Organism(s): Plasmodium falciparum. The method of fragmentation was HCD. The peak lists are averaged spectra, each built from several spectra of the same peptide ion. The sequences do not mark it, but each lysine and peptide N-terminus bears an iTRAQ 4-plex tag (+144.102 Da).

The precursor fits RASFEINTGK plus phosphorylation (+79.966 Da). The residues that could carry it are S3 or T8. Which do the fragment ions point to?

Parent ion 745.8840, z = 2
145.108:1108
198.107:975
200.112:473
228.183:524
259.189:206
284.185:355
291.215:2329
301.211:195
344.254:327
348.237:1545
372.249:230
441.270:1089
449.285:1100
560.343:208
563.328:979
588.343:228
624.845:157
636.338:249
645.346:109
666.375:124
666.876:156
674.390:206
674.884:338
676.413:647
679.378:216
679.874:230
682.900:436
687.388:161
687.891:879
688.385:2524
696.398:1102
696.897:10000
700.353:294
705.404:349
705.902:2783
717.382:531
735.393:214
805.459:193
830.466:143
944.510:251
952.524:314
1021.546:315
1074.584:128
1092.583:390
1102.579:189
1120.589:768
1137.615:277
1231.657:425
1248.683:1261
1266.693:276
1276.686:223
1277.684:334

RAS[+79.9663]FEINTGK, modified at S3. Checked against y3 at 449.285, y4 at 563.328 and y5 at 676.413: S3 fits, no fit for T8.

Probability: 99%
Fragment assignments: precursor-H3PO4 2+ at 696.897, y1 at 291.215, y2 at 348.237, cleaved tag at 145.108, y3 at 449.285, b3-H3PO4 at 441.270, y4 at 563.328, y5 at 676.413, b5-H3PO4 at 717.382, y9-H3PO4 at 1092.583, a2 at 344.254, y8-H3PO4 at 1021.546, y7 at 952.524, b7-H3PO4 at 944.510, b2 at 372.249, b4-H3PO4 at 588.343, b1 at 301.211, y6 at 805.459, b9-H3PO4 at 1102.579, b6-H3PO4 at 830.466